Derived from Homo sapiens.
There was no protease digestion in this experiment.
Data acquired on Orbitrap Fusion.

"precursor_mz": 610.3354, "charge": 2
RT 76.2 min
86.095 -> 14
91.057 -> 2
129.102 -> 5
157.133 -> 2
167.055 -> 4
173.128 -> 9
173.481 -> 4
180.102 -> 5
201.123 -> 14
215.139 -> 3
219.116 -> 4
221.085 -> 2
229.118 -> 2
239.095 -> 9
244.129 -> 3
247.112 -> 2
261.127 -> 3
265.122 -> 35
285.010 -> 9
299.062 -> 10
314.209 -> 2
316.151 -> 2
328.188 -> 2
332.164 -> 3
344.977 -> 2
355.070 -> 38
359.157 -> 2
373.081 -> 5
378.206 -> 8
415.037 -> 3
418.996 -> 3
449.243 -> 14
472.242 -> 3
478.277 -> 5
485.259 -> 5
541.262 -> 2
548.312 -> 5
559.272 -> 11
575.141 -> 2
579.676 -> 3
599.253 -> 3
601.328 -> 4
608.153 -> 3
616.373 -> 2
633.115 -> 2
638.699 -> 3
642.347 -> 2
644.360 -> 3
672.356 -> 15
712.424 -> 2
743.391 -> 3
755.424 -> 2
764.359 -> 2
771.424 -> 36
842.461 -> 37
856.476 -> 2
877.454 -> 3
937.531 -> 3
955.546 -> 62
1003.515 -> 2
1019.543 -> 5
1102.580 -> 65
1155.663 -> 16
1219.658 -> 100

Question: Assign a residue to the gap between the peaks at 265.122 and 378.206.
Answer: The residue mass of leucine or isoleucine (L/I) is 113.084, which matches the gap of 113.084.

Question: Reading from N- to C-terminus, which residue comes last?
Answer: It is valine (V).

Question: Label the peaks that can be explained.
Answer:
| m/z | ion |
|---|---|
| 86.095 | imm(L/I) |
| 173.128 | a2 |
| 201.123 | b2 |
| 229.118 | internal LD |
| 244.129 | internal DK |
| 247.112 | y2-18 |
| 261.127 | internal LM[Oxidation] |
| 265.122 | y2 |
| 314.209 | y3-64 |
| 316.151 | b3 |
| 328.188 | internal DIV |
| 332.164 | internal ALM[Oxidation] |
| 359.157 | internal DKD |
| 378.206 | y3 |
| 449.243 | y4 |
| 472.242 | internal LDKD |
| 478.277 | b9^2 |
| 541.262 | b5-18 |
| 548.312 | y5 |
| 559.272 | b5 |
| 601.328 | precursor-18^2 |
| 644.360 | a6 |
| 672.356 | b6 |
| 712.424 | y7-64 |
| 771.424 | b7 |
| 842.461 | b8 |
| 937.531 | b9-18 |
| 955.546 | b9 |
| 1019.543 | y9 |
| 1102.580 | b10 |
| 1219.658 | precursor |

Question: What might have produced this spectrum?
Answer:
1. SLDKDIVALM[Oxidation]V (prob. 99%)

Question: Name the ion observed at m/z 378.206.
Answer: You are looking at y3 at m/z 378.206, which corresponds to the last 3 residues (LMV), charge 1+.

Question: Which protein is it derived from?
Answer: DNA topoisomerase 2-alpha (TOP2A, P11388), residues 230 to 240.

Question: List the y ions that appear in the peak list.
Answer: y2, y3, y4, y5 and y9.

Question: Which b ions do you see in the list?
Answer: b2, b3, b5, b6, b7, b8, b9 and b10.